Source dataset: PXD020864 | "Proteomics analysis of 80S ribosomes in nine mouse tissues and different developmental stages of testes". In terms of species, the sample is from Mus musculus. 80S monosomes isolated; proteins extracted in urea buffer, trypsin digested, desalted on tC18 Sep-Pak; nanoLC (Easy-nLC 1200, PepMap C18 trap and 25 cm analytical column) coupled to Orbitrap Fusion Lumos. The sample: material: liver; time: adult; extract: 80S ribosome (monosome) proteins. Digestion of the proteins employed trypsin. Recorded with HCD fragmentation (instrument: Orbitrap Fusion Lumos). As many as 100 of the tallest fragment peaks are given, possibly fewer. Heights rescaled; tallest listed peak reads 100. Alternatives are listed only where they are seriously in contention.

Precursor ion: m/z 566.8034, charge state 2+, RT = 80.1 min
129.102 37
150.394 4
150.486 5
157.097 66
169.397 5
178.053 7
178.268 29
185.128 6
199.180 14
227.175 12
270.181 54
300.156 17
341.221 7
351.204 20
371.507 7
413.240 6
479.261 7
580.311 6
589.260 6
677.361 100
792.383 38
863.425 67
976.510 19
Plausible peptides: {"(carb)-LLADPTGAFGK": 0.90}
Modified residues: carbamylation on the N-terminus; Molecular formula: C51H81N13O16; Calculated monoisotopic mass: 1131.5924 Da; Precursor mass error: -0.2 ppm; Share of listed intensity explained: 83%; Backbone bonds with an ion: 7 of 10; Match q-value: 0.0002; Organism: Mus musculus; Measured neutral mass: 1131.592 Da; Order taken from the database: G7-A8, F9-K11
Peak labels:
351.204: y3
479.261: y5
580.311: y6
677.361: y7
792.383: y8
863.425: y9
976.510: y10
157.097: b1
270.181: b2
341.221: b3
129.102: a1
185.128: LA internal
300.156: LAD internal